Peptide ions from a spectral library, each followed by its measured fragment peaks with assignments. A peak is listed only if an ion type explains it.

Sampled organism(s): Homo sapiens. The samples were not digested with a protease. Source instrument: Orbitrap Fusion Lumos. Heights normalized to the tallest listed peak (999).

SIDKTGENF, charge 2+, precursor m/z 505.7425
120.081 292 imm F
166.087 117 y1
173.129 839 a2
201.124 131 b2
244.130 49 int. DK
263.103 38 y2-NH3
280.130 42 y2
288.120 11 int. TGE
316.151 19 b3
327.167 10 int. DKT-H2O
345.178 24 int. DKT
402.163 22 int. TGEN
402.200 11 int. DKTG
416.215 11 int. KTGE
444.247 17 b4
545.295 34 b5
550.216 25 y5-NH3
567.243 41 y5
602.317 15 b6
678.312 18 y6-NH3
695.338 82 y6
703.365 14 a7
713.349 21 b7-H2O
731.360 95 b7
792.355 61 y7-H2O
793.340 184 y7-NH3
810.366 999 y7
827.393 11 b8-H2O
828.377 61 b8-NH3
845.403 94 b8
923.450 26 y8
Certainty: 99%

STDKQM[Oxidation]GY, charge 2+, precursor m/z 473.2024
136.076 179 imm Y
161.093 561 a2
182.082 169 y1
189.088 298 b2
239.103 198 y2
386.139 64 y3
514.198 59 y4
642.293 193 y5
693.323 256 y6-CH4SO
700.329 60 b7-CH4SO
707.306 109 b6
740.295 62 y6-NH3
757.322 999 y6
764.328 125 b7
794.370 73 y7-CH4SO
858.369 108 y7
Certainty: 99%

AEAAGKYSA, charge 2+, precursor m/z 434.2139
102.055 167 imm E
115.087 42 int. AA-CO
136.076 46 imm Y
143.082 46 int. AA
173.093 999 a2
177.088 51 y2
186.124 386 int. GK
201.087 910 b2
251.103 21 int. YS
254.114 22 b3-H2O
257.161 101 int. AGK
272.125 170 b3
298.656 65 y6++
328.199 174 int. AAGK
334.176 21 y7++
340.151 60 y3
349.188 64 int. GKY
420.225 151 int. AGKY
436.221 55 int. GKYS
468.247 86 y4
507.258 141 y5-H2O
525.268 361 y5
578.295 231 y6-H2O
596.306 405 y6
649.333 62 y7-H2O
667.344 740 y7
691.345 26 b7
778.375 74 b8
796.391 34 y8
Certainty: 99%

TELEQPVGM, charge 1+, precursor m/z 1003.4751
101.071 42 imm Q
102.055 37 imm E
150.059 45 y1
203.103 241 a2
207.081 111 y2
231.098 999 b2
254.151 167 int. PVG
306.149 117 y3
325.188 103 int. QPV
344.183 483 b3
353.183 35 int. LEQ-H2O
354.167 82 int. ELE-H2O
371.194 259 int. LEQ
372.178 58 int. ELE
403.202 815 y4
445.231 67 a4
455.215 93 b4-H2O
473.226 270 b4
514.234 40 y5-NH3
531.261 39 y5
583.276 64 b5-H2O
601.284 69 b5
698.340 40 b6
Certainty: 99%